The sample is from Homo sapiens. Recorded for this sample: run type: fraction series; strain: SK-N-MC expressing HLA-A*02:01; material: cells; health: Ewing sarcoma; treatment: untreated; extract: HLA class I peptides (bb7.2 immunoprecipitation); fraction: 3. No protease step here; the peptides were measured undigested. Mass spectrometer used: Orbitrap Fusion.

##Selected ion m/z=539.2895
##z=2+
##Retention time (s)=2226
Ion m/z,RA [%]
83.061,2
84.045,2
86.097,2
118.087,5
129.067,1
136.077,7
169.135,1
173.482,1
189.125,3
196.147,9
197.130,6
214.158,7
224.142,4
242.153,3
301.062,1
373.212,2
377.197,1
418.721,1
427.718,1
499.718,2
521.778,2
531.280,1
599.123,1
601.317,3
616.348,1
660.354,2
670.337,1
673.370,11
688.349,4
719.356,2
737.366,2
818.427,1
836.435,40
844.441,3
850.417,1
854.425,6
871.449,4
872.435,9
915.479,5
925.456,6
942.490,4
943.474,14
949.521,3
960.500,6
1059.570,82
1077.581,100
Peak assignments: 118.09 is y1 +V, 189.13 is y2 +A, 373.21 is y4 +PS, 616.35 is y6 +RS, 673.37 is y7 +G, 836.44 is y8 +Y, 418.72 is y8(2+), 949.52 is y9 +L, 242.15 is b2 +QL, 960.50 is b9, 818.43 is y8-18, 224.14 is b2-18, 601.32 is b5-17, 688.35 is b6-17, 871.45 is b8-18, 872.44 is b8-17, 942.49 is b9-18, 943.47 is b9-17, 214.16 is a2, 1077.58 is precursor, 377.20 is int YGR, 84.05 is imm Q-17, 86.10 is imm L/I, 136.08 is imm Y
Suggested sequence: QLYGRSPSAV 99%
Formula: C47H76N14O15 | Monoisotopic mass: 1076.5615 Da | Explained intensity: 63% | Bond coverage: 7 of 9 | Protein: Histone acetyltransferase KAT6A (KAT6A, Q92794) | Residues: 1873-1882 | Organism: Homo sapiens | Observed mass: 1076.564 Da